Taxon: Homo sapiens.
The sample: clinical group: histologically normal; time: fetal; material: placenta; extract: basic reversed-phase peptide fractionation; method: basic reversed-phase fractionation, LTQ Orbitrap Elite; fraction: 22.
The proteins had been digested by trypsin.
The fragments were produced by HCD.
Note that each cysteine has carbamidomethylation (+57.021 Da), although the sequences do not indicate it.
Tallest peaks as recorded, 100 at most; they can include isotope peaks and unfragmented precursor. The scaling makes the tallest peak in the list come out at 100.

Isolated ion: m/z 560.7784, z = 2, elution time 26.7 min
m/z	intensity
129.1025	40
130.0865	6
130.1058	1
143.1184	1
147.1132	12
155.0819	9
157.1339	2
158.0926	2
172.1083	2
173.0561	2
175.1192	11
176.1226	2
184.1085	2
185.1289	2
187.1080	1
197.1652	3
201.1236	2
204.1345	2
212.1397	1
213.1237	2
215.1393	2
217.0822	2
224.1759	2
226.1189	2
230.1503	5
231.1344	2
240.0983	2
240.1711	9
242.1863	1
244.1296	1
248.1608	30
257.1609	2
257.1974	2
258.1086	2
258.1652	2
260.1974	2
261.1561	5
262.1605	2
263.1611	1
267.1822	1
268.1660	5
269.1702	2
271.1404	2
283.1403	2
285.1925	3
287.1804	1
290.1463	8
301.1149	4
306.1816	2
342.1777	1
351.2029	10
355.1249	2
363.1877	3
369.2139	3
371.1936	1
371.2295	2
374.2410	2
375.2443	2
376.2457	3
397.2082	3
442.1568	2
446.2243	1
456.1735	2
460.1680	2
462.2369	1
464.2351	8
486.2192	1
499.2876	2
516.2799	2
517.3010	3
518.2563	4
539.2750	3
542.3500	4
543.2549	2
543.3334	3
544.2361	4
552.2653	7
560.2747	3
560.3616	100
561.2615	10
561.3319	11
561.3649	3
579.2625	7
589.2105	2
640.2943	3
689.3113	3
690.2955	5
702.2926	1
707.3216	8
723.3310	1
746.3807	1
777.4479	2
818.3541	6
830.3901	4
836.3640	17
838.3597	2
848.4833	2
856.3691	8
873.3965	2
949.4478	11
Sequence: (+43.01)-KIEQDTDTK - 99%
Modifications: carbamylation on the N-terminus | Molecular formula: C45H77N13O20 | Precursor error: +1.3 ppm | Share of listed intensity explained: 41% | From protein: Insulin-like growth factor 2 mRNA-binding protein 3 (IGF2BP3, O00425) | Organism: Homo sapiens | Observed mass: 1119.542 Da | Residues whose order the peaks leave open: none
Fragment ions: 129.1025 [y1-H2O], 130.0865 [y1-NH3], 130.1058 [y1-H2O 13C], 147.1132 [y1], 172.1083 [b1], 217.0822 [internal DT], 230.1503 [y2-H2O], 231.1344 [y2-NH3], 240.0983 [internal EQ-H2O], 248.1608 [y2], 257.1974 [a2], 258.1086 [internal EQ], 267.1822 [b2-H2O], 268.1660 [b2-NH3], 285.1925 [b2], 363.1877 [y3], 371.1936 [internal IEQ], 397.2082 [b3-NH3], 446.2243 [y4-H2O], 460.1680 [internal QDTD], 464.2351 [y4], 486.2192 [internal IEQD], 552.2653 [parent-NH3++], 579.2625 [y5], 640.2943 [b5-NH3], 689.3113 [y6-H2O], 690.2955 [y6-NH3], 707.3216 [y6], 818.3541 [y7-H2O], 836.3640 [y7], 856.3691 [b7-NH3], 873.3965 [b7], 949.4478 [y8]